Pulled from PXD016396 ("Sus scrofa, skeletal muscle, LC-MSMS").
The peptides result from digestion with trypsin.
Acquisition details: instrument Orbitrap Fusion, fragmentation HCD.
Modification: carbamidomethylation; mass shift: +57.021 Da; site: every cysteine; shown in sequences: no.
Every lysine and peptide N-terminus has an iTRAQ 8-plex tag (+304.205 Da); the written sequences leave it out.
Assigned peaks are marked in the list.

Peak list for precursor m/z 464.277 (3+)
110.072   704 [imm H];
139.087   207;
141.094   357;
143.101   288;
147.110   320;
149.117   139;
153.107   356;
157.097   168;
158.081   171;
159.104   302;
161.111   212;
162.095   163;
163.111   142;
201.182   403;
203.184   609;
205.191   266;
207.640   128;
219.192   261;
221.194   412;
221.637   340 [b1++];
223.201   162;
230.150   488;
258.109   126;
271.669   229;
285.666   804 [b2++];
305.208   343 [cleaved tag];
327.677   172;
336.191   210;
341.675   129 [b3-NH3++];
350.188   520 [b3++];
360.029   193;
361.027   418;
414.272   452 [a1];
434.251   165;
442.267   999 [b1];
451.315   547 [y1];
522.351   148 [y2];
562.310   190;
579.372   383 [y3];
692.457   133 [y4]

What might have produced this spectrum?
{"HQELGAK": 0.99}

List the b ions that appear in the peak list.
b1, b2 and b3.